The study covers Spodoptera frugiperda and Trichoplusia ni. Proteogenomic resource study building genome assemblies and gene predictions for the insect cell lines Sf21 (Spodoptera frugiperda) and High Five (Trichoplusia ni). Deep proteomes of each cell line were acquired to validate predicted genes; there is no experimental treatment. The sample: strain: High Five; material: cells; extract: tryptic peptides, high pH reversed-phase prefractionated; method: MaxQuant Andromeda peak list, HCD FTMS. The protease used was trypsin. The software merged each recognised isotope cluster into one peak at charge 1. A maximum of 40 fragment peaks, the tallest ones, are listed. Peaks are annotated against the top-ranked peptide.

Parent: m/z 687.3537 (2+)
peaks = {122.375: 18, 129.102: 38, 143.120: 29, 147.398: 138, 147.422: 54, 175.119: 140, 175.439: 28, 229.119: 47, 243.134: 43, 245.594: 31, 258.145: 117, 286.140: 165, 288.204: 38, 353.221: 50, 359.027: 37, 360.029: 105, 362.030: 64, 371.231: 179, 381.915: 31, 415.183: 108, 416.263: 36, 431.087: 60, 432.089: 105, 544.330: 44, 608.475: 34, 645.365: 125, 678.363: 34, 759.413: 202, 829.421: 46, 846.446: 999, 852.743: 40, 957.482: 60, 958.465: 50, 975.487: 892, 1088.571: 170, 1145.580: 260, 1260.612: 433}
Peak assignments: 175.119 y1; 288.204 y2; 416.263 y3; 645.365 y5; 759.413 y6; 846.446 y7; 975.487 y8; 1088.571 y9; 1260.612 y11; 229.119 b2; 286.140 b3; 829.421 y7-NH3; 957.482 y8-H2O; 258.145 a3; 243.134 internal-LE; 415.183 internal-N(deam)GLE
Proposed peptide: LN(deam)GLESNTQQLR
Estimated probability: 0.99
Close rivals: none
Mods: deamidation on N2
Chemical formula: C56H96N18O22
Monoisotopic mass: 1372.6947 Da
Precursor mass error: -1.3 ppm
Matched intensity: 72%
Cleavages seen: 10 of 11
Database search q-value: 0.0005